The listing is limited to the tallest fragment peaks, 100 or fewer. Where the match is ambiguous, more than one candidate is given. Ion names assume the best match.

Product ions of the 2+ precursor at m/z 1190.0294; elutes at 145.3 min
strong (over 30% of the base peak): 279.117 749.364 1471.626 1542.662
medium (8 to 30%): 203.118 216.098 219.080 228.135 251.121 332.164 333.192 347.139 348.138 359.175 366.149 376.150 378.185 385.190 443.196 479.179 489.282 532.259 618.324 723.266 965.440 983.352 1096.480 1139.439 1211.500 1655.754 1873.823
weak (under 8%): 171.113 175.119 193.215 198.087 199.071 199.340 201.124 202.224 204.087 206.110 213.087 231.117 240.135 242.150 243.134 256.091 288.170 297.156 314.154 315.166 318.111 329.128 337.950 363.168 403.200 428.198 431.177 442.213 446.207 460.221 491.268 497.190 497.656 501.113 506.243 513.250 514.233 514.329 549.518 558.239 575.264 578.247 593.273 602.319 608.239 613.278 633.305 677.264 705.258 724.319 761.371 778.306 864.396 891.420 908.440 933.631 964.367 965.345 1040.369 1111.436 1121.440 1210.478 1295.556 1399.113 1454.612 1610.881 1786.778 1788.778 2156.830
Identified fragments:
333.192  y2+ +WK
489.282  y4+ +GV
618.324  y5+ +E
749.364  y6+ +M
864.396  y7+ +D
965.440  y8+ +T
1096.480  y9+ +M
1211.500  y10+ +D
1471.626  y12+ +PY
1542.662  y13+ +A
1655.754  y14+ +L
1786.778  y15+ +M
1873.823  y16+ +S
279.117  b2+ +FM
378.185  b3+ +V
506.243  b4+ +Q
593.273  b5+ +S
724.319  b6+ +M
908.440  b8+ +LA
575.264  b5-H2O+
251.121  a2+
198.087  internal-QS-H2O
216.098  internal-QS
219.080  internal-SM
228.135  internal-VQ
231.117  internal-MV
297.156  internal-VQS-H2O
314.154  internal-SML-H2O
315.166  internal-VQS
318.111  internal-MEG
329.128  internal-QSM-H2O
332.164  internal-SML
347.139  internal-QSM
359.175  internal-MVQ
376.150  internal-PYD
403.200  internal-SMLA
446.207  internal-MVQS
460.221  internal-QSML
608.239  internal-PYDMT
723.266  internal-PYDMTD
Suggested sequence: FMVQSMLAPYDMTDMEGVWK (very high)
Calculated monoisotopic mass: 2378.0455 Da
Precursor mass error: -0.5 ppm
Explained intensity: 62%
Bond coverage: 15 of 19

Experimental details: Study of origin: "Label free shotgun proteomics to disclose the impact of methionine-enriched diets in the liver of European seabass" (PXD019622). In terms of species, the sample is from Dicentrarchus labrax. Recorded for this sample: material: liver; time: 85 days of feeding. The enzyme used for digestion was trypsin. Source instrument: Q Exactive.